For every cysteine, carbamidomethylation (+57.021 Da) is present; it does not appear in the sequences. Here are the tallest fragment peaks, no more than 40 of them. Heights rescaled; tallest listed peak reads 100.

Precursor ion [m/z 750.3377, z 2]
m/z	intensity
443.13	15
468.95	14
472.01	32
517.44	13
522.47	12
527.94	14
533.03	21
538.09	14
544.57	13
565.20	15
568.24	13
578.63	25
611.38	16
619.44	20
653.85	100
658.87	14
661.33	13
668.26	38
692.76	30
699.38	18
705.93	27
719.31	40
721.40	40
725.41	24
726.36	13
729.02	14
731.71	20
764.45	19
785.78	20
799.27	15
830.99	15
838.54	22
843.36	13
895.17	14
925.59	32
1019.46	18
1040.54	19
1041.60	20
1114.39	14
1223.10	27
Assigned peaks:
| m/z | ion |
|---|---|
| 443.13 | b5 |
| 799.27 | y6 |
| 538.09 | y4 |
| 1114.39 | y9 |
Best match: LANSGEEM[Oxidation]NDYLK (prob. 0.90)
Mods: oxidation on M8; Molecular formula: C62H98N16O25S; Calculated monoisotopic mass: 1498.6610 Da; Explained intensity: 7%; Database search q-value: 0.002; From protein: Uncharacterized protein (Tery_0702, Q118D8); Stretches of unproven order: L1-S4, M8-N9, D10-K13

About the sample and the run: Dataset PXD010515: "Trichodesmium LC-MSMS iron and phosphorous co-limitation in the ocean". The sample comes from Trichodesmium erythraeum IMS101. Sample conditions: strain: IMS101. Proteolytic enzyme: trypsin. Recorded on Orbitrap Fusion. Fragment m/z values are accurate only to about 0.5.